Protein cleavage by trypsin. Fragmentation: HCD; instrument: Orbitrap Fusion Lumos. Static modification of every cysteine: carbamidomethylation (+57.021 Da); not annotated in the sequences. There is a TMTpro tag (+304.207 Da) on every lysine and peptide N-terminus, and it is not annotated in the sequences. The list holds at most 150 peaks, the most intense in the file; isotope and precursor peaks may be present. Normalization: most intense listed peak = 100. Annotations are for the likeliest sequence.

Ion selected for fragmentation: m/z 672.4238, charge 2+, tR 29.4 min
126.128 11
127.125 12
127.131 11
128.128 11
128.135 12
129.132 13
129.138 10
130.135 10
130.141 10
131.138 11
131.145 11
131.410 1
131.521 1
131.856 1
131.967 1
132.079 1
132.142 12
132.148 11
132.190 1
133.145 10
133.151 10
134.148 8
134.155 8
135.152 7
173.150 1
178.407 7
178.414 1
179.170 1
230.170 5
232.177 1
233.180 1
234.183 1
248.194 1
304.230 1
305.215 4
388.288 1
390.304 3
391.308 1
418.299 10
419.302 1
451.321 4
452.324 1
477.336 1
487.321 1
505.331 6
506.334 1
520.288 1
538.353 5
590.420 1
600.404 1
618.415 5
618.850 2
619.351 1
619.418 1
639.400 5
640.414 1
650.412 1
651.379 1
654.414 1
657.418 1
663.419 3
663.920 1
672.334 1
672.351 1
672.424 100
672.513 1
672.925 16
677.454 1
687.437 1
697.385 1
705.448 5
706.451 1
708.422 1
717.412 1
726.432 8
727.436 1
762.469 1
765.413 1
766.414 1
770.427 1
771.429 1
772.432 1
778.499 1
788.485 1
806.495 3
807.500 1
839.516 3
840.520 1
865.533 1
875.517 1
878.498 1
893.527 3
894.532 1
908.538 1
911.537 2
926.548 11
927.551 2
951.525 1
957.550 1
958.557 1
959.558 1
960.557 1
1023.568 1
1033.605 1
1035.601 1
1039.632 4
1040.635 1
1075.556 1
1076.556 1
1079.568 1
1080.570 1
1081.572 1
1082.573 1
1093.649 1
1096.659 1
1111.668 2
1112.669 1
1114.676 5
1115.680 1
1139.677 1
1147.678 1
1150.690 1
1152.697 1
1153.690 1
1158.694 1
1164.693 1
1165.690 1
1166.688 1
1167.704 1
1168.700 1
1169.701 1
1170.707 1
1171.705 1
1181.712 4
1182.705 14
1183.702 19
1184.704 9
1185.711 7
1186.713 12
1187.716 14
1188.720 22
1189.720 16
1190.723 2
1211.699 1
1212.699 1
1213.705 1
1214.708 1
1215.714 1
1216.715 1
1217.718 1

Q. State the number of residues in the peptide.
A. 7 residues.

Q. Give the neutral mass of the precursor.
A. That works out to 1342.833 Da: (m/z − 1.00728) × 2.

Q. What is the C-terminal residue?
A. K, that is, lysine.

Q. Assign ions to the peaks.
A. y1 (451.321), y2 (538.353), y3 (639.400), y4 (726.432), y5 (839.516), y6 (926.548), b1 (418.299), b2 (505.331), b3 (618.415), b4 (705.448), b5 (806.495), b6 (893.527), y4-18 (708.422), y6-18 (908.538), b2-18 (487.321), b3-18 (600.404), b4-18 (687.437), b5-18 (788.485), b6-18 (875.517), a1 (390.304), a2 (477.336), a3 (590.420), a4 (677.454), a5 (778.499), a6 (865.533), precursor-18^2 (663.419), precursor^2 (672.424), tag ion (305.215), tag reporter (126.128), tag reporter (127.125), tag reporter (127.131), tag reporter (128.128), tag reporter (128.135), tag reporter (129.132), tag reporter (129.138), tag reporter (130.135), tag reporter (130.141), tag reporter (131.138), tag reporter (131.145), tag reporter (132.142), tag reporter (132.148), tag reporter (133.145), tag reporter (133.151), tag reporter (134.148), tag reporter (134.155), tag reporter (135.152), a1 iso1 (391.308), b1 iso1 (419.302), y1 iso1 (452.324), b2 iso1 (506.334), b3 iso1 (619.418), precursor-18^2 iso1 (663.920), precursor^2 iso1 (672.925), b4 iso1 (706.451), y4 iso1 (727.436), b5 iso1 (807.500), y5 iso1 (840.520), b6 iso1 (894.532), y6 iso1 (927.551)

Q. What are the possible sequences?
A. LSLSTSK
Reliability: 99%